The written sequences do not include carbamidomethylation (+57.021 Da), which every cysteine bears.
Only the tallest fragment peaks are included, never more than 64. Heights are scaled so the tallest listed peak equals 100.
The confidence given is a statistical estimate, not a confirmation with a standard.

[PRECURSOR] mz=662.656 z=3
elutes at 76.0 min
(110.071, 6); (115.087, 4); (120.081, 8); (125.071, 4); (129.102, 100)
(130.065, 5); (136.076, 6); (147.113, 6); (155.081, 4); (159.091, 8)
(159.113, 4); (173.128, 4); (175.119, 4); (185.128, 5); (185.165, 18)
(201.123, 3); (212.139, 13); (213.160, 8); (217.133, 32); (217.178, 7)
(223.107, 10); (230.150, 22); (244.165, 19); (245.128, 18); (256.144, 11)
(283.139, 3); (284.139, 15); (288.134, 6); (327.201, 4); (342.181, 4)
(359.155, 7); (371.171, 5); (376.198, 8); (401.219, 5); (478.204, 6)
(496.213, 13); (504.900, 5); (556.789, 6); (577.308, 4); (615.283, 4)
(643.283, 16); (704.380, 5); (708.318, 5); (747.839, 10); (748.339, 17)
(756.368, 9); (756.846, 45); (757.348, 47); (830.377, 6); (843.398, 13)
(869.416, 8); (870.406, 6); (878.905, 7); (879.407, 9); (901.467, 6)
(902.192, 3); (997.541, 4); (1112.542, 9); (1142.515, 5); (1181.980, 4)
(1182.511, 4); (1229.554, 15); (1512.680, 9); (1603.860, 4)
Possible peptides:
* TKPFPWSGNQSLFHN[-17.0265]DK (fair)
Measured neutral mass: 1984.946 Da
Fragment ions:
y1	147.113
y3	359.155
y4	496.213
y5	643.283
y6	756.368
y7	843.398
y10	1142.515
y11	1229.554
y11++	615.283
y12++	708.318
y13	1512.680
y13++	756.846
y14++	830.377
y15++	878.905
b2	230.150
b3	327.201
y1-H2O	129.102
y4-H2O	478.204
y13-H2O++	747.839
y13-NH3++	748.339
b2-H2O	212.139
int(PFP)	342.181
int(PWS)	371.171
imm(H)	110.071
imm(F)	120.081
imm(W)	159.091
y13++ M+1	757.348
y15++ M+1	879.407

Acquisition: This one is from Phaffia rhodozyma. Experimental condition: strain: CBS 6938; genotype: wild type; material: cells; time: 12 h culture; extract: K-ε-GG ubiquitin remnant peptide enrichment. Proteins were proteolysed with trypsin. For these measurements the instrument was Q Exactive HF-X and fragmentation was done by HCD.